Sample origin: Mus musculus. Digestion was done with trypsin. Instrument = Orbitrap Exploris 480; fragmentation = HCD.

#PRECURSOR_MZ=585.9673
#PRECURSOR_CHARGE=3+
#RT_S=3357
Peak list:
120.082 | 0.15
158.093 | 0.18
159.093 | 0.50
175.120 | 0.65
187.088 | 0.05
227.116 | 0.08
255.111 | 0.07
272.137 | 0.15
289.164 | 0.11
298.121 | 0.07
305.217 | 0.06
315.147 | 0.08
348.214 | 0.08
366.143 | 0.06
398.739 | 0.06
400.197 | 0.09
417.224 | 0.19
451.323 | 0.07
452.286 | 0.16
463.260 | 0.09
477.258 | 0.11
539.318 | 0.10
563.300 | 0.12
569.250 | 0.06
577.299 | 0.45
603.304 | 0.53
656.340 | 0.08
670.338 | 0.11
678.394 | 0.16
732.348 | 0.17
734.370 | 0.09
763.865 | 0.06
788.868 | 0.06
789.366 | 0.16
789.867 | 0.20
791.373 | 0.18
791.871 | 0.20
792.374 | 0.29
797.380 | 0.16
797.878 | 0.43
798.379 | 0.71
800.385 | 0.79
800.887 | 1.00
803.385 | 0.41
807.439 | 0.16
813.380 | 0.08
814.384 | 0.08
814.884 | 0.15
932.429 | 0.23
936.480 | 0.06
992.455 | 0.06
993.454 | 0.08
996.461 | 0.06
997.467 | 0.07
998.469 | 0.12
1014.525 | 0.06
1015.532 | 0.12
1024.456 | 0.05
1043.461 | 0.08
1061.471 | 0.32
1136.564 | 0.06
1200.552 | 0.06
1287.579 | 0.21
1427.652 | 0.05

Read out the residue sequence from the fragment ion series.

The neutral mass calculated from the precursor m/z 585.9673 and charge 3+ is 1754.880 Da.

y-ion series, C-terminus onward, starting at 19.018 (water plus a proton):
y1 175.120: +156.102 = R
y2 289.164: +114.044 = N
y3 417.224: +128.060 = Q
y4 603.304: +186.080 = W
y5 732.348: +129.044 = E
y6 803.385: +71.037 = A
y7 932.429: +129.044 = E
y8 1061.471: +129.042 = E
Spacing between the final y ion and MH+: 694.42 = unidentified residues

b fragments, read from the N-terminus, starting with one proton (1.007):
b1 452.286: +451.279 = F with the terminal +304.21
b2 539.318: +87.032 = S

The complement of y 1061.471 lies 156.11 from b 539.318: R

For the matched peptide, [TMTpro]-FSREEAEWQNR, the calculated mass is 1754.866 Da.

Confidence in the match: confident, 99%
Fragment assignments:
* 175.12 = y1
* 603.30 = y4
* 159.09 = immonium W
* 577.30 = b7(2+)
* 803.39 = y6
* 1061.47 = y8
* 932.43 = y7
* 1287.58 = y10-NH3
* 417.22 = y3
* 158.09 = y1-NH3
* 732.35 = y5
* 678.39 = b3-NH3
* 807.44 = b4-NH3
* 452.29 = b1
* 120.08 = immonium F
* 272.14 = y2-NH3
* 289.16 = y2
* 670.34 = b8(2+)
* 477.26 = b5(2+)
* 539.32 = b2
* 734.37 = b9(2+)
* 400.20 = y3-NH3
* 348.21 = b3(2+)
* 1043.46 = y8-H2O
* 315.15 = internal-WQ
* 936.48 = b5-NH3
* 305.22 = tag ion
* 1200.55 = y9-NH3
* 1136.56 = b7-NH3